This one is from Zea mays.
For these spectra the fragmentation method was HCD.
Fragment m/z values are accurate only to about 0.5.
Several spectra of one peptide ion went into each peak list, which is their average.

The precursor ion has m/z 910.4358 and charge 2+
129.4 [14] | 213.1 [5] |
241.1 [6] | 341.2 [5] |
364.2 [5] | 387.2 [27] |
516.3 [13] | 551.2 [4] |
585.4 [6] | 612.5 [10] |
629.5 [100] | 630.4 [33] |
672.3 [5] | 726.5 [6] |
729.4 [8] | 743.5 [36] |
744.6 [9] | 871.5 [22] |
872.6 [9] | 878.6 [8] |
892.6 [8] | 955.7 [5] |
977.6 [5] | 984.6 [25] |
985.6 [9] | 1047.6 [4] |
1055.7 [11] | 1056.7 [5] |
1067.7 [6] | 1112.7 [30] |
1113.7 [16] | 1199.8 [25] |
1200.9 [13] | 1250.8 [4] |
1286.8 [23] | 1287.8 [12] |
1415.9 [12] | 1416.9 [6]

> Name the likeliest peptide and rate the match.
#1 EQM[+15.9949]ESSGALQNPPLFR, 99%

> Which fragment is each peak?
ion	m/z
b2-17	241.1
b3-18	387.2
b4-18	516.3
y5-17	612.5
y5	629.5
y5 iso1	630.4
y6-17	726.5
y6	743.5
y6 iso1	744.6
y7	871.5
y7 iso1	872.6
y8	984.6
y8 iso1	985.6
y9	1055.7
y9 iso1	1056.7
y10	1112.7
y10 iso1	1113.7
y11	1199.8
y11 iso1	1200.9
y12	1286.8
y12 iso1	1287.8
y13	1415.9
y13 iso1	1416.9

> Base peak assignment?
m/z 629.5 represents y5, namely the last 5 residues (PPLFR), charge 1+.

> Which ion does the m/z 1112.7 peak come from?
m/z 1112.7 is labelled y10, which refers to the last 10 residues (GALQNPPLFR), charge 1+.